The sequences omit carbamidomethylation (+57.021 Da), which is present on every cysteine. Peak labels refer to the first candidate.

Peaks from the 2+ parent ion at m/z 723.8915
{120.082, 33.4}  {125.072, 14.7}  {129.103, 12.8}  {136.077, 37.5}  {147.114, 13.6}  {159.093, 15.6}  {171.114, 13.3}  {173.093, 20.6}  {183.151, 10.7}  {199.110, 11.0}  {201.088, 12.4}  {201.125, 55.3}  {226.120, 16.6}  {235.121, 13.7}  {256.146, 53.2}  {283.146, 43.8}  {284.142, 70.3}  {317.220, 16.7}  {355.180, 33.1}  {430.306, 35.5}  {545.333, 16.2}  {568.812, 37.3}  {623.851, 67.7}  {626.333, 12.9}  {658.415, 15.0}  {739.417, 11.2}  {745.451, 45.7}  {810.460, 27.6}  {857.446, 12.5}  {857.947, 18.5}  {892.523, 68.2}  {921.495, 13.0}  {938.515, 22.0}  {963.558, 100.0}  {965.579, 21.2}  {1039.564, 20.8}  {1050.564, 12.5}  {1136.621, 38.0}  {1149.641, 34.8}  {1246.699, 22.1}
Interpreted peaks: 147.114 -> y1 +K | 317.220 -> y3 +GL | 430.306 -> y4 +L | 545.333 -> y5 +D | 658.415 -> y6 +L | 745.451 -> y7 +S | 892.523 -> y8 +F | 963.558 -> y9 +A | 1149.641 -> y10 +W | 1246.699 -> y11 +P | 623.851 -> y11^2 | 201.088 -> b2 +AE | 129.103 -> y1-H2O | 173.093 -> a2 | 171.114 -> internal LG | 201.125 -> internal SL | 256.146 -> internal PW-CO | 284.142 -> internal PW | 355.180 -> internal PWA | 120.082 -> immonium F | 159.093 -> immonium W
Top candidate: AEPWAFSLDLGLK
Match probability: 99%
Alternative assignments: none close
PTMs: none | Elemental formula: C69H103N15O19 | Monoisotopic mass: 1445.7555 Da | Precursor error: +9.0 ppm | Bond coverage: 10 of 12 | Protein: Sex hormone-binding globulin (SHBG, P04278) | Position in protein: 245-257 | Stretches of unproven order: A1-E2, G11-L12

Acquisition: The sample analysed here came from Homo sapiens. Spectra were acquired by HCD fragmentation.